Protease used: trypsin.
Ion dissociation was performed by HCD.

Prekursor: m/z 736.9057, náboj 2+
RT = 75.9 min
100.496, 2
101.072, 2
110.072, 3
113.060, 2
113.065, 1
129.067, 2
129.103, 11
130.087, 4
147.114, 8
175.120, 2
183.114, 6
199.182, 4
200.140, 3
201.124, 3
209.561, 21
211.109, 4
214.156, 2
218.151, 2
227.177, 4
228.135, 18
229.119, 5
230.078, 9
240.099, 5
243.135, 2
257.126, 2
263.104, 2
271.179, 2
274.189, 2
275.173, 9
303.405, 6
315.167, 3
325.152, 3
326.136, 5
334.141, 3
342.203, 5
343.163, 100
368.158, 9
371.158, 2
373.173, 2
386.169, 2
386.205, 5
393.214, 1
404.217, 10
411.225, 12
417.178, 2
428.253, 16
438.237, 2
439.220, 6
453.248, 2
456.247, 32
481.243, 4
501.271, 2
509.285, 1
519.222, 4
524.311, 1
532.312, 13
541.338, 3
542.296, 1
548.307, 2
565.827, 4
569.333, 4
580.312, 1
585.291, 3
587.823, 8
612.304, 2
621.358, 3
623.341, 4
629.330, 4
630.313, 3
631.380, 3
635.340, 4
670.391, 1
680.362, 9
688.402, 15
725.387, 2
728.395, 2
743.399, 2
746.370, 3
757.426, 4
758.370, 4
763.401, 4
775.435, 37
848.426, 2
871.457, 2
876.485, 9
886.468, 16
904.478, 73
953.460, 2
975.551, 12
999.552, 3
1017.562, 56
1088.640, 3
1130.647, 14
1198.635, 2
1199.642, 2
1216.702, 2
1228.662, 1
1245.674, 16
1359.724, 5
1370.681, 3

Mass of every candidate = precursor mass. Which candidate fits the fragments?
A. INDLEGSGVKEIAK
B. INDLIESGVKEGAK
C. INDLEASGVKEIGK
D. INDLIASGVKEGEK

The answer is B, INDLIESGVKEGAK.

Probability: 0.99
Interpreted peaks:
y1	147.114
y2	218.151
y3	275.173
y4	404.217
y5	532.312
y6	631.380
y7	688.402
y8	775.435
y9	904.478
y10	1017.562
y10(2+)	509.285
y11	1130.647
y11(2+)	565.827
y12	1245.674
y12(2+)	623.341
y13	1359.724
y13(2+)	680.362
b2	228.135
b3	343.163
b4	456.247
b5	569.333
b11	1198.635
y1-H2O	129.103
y1-NH3	130.087
y2-NH3	201.124
y4-H2O	386.205
y7-H2O	670.391
y8-H2O	757.426
y9-H2O	886.468
y10-H2O	999.552
b2-NH3	211.109
b3-H2O	325.152
b3-NH3	326.136
b4-H2O	438.237
b4-NH3	439.220
a2	200.140
a3	315.167
a4	428.253
a5	541.338
prec-NH3(2+)	728.395
int. GA-CO	101.072
int. GA	129.067
int. LI-CO	199.182
int. LI	227.177
int. DL	229.119
int. ND	230.078
int. IE	243.135
int. DLI	342.203
int. ESGV	373.173
b11 iso1	1199.642
Likely interfering peptide: EQQIVIQSSGGLSK, charge 2, m/z 737.40; its peaks: b3 386.169, y6 548.307, y7 635.340, y8 763.401, y9 876.485, y10 975.551, y11 1088.640, y12 1216.702